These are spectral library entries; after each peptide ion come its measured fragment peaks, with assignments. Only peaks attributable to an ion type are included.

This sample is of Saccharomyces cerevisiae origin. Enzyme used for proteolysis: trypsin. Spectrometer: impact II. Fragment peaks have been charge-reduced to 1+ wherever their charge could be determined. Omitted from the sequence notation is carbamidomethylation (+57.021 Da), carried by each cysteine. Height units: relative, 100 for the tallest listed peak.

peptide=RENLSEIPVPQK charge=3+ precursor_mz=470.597
226.120 19 <internal PQ>
228.135 5 <internal NL>
257.142 3 <b4^2>
257.162 3 <y2-H2O>
258.144 13 <y2-NH3>
284.680 11 <y5^2>
286.149 3 <b2>
300.662 4 <b5^2>
354.211 4 <y3-H2O>
372.225 100 <y3>
383.170 2 <b3-NH3>
400.194 22 <b3>
485.282 13 <a4>
513.278 13 <b4>
568.346 48 <y5>
572.318 3 <a5>
582.300 24 <b5-H2O>
600.311 11 <b5>
681.422 4 <y6>
701.359 32 <a6>
711.340 7 <b6-H2O>
729.353 89 <b6>
814.443 8 <a7>
842.434 7 <b7>
Probability correct: 0.99